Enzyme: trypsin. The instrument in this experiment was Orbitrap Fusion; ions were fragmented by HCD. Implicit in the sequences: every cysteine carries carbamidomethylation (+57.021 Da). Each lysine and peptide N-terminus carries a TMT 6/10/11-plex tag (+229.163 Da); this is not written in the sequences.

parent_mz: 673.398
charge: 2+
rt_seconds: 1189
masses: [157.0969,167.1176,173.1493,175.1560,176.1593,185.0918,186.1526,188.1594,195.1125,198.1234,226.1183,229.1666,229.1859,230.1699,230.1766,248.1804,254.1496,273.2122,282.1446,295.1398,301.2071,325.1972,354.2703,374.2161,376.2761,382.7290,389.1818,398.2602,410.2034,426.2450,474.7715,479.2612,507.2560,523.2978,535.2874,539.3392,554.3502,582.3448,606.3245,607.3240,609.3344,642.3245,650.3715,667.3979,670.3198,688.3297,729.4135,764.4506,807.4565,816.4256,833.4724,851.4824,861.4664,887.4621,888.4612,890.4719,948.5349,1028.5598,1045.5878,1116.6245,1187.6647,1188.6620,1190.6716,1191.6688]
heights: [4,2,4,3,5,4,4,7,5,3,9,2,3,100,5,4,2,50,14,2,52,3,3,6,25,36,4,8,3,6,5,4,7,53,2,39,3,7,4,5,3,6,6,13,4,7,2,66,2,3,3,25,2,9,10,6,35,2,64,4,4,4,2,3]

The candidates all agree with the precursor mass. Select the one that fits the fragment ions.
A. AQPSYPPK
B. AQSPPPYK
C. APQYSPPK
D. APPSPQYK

Result: D, APPSPQYK. How many b and y ions match? 4 for A, 6 for B, 7 for C and 15 for D.

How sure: 0.99
Annotation: 230.17 intact tag | 764.45 y4 | 1045.59 y7 | 523.30 y7^2 | 301.21 b1 | 273.21 a1 | 539.34 y2 | 382.73 y4^2 | 948.53 y6 | 376.28 y1 | 851.48 y5 | 282.14 internal-PPS | 667.40 y3 | 226.12 internal-PQ | 398.26 b2 | 582.34 b4 | 507.26 internal-PPSPQ | 374.22 y4-17^2 | 650.37 y3-17 | 426.25 y5^2 | 474.77 y6^2 | 195.11 internal-PP | 670.32 internal-PPSPQY | 185.09 internal-PS | 157.10 internal-PS-28 | 389.18 internal-PQY | 554.35 a4 | 410.20 internal-PSPQ | 833.47 y5-18 | 198.12 internal-PQ-28 | 1028.56 y7-17 | 807.46 b6 | 167.12 internal-PP-28